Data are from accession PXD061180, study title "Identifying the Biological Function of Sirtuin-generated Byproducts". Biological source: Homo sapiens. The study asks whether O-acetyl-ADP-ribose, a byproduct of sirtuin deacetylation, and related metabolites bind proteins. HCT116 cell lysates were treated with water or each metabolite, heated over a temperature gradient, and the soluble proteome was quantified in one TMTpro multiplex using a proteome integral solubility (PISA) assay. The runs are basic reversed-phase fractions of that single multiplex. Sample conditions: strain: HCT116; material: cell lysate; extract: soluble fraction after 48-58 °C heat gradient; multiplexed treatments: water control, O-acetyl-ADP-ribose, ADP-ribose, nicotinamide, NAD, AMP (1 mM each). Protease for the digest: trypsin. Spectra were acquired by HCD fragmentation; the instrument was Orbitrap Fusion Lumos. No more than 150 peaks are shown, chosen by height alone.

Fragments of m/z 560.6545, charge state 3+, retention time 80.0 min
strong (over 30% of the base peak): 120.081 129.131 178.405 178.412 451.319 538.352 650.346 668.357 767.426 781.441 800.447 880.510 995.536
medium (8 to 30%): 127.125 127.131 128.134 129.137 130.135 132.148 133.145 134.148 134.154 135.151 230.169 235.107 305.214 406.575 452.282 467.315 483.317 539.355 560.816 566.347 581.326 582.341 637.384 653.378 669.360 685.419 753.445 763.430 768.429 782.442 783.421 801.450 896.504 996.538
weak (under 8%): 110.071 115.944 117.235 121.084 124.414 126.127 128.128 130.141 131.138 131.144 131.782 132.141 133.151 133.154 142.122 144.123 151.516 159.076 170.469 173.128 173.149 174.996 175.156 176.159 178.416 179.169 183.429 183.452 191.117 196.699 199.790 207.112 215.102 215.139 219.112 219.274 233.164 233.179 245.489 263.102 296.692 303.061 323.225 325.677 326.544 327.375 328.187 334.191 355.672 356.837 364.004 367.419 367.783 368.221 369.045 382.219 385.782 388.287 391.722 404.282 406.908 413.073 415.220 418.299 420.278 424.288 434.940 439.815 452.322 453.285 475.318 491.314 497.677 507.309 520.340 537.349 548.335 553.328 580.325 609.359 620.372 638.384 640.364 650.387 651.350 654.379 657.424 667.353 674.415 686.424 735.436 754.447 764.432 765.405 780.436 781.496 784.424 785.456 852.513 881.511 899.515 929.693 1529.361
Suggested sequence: [+304.2071]-FESLVDFSK[+304.2071], secure
Mass error: -0.6 ppm
Protein: Hydroxyacyl-coenzyme A dehydrogenase, mitochondrial (HADH, Q16836)
Position in protein: 194-202
Organism: Homo sapiens
Neutral mass: 1678.942 Da
Termini: one end was not made by the enzyme
Order not fixed by the main ion series: none
Peak labels:
immonium F 120.081
immonium F M+1 121.084
reporter ion 126.127
reporter ion 127.125
reporter ion 127.131
reporter ion 128.128
reporter ion 128.134
reporter ion 129.131
reporter ion 129.137
reporter ion 130.135
reporter ion 130.141
reporter ion 131.138
reporter ion 131.144
reporter ion 132.141
reporter ion 132.148
reporter ion 133.145
reporter ion 133.151
reporter ion 133.154
reporter ion 134.148
reporter ion 134.154
reporter ion 135.151
FS-CO internal 207.112
VD internal 215.102
FS internal 235.107
DF internal 263.102
intact tag 305.214
LVD internal 328.187
y4-H2O++ 391.722
SLVD internal 415.220
a1 424.288
y1 451.319
b1 452.282
y1 M+1 452.322
b1 M+1 453.285
y2-H2O 520.340
y2 538.352
y2 M+1 539.355
a2 553.328
b2 581.326
a3 640.364
b3-H2O 650.346
b3-H2O M+1 651.350
b3 668.357
b3 M+1 669.360
y3 685.419
y3 M+1 686.424
a4 753.445
a4 M+1 754.447
b4-H2O 763.430
b4-H2O M+1 764.432
b4 781.441
y4-H2O 782.442
y4-NH3 783.421
y4-NH3 M+1 784.424
y4 800.447
y4 M+1 801.450
a5 852.513
b5 880.510
b5 M+1 881.511
y5 899.515
b6 995.536
b6 M+1 996.538